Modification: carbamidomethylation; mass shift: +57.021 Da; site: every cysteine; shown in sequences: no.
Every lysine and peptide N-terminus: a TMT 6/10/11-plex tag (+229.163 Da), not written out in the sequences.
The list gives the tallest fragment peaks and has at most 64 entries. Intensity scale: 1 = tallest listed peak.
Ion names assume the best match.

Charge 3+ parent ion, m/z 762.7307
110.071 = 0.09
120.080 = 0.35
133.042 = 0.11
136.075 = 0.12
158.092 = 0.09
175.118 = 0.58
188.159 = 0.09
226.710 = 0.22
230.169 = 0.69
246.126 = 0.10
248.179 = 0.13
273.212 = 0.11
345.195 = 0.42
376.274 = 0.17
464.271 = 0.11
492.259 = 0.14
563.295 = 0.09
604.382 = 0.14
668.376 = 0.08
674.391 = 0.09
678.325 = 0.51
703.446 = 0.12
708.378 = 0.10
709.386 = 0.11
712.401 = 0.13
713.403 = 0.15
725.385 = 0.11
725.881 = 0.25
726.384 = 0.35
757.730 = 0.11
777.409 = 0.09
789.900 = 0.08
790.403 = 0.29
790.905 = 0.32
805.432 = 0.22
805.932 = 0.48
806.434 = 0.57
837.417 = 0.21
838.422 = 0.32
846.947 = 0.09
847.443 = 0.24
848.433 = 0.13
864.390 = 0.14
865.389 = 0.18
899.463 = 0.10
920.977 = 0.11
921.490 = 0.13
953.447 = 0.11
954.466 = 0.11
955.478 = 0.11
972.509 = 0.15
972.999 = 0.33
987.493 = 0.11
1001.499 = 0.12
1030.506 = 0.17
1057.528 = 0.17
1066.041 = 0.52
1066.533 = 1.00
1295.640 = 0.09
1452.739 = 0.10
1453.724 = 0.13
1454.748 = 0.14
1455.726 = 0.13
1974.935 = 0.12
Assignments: 175.118: y1, 708.378: y5, 837.417: y6, 345.195: b1, 492.259: b2, 563.295: b3, 678.325: b4, 864.390: b6, 725.385: b9²⁺, 789.900: b10²⁺, 158.092: y1-NH3, 464.271: a2, 120.080: F immonium, 133.042: C(cam) immonium, 230.169: whole tag
Peptide matches:
#1 DFADGELKDELFCIR - 99%
Molecular formula: C96[13C]8H162N22[15N]2O31S
Precursor mass error: -2.8 ppm
Backbone bonds with an ion: 8 of 14
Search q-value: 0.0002
Residues whose order the peaks leave open: G5-E6, L7-D9, L11-I14

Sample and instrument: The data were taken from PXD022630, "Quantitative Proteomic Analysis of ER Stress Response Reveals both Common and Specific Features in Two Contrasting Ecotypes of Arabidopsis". Sample from Arabidopsis thaliana. Experimental condition: material: whole seedlings. Protease used: trypsin. Instrument: Q Exactive; fragmentation: HCD.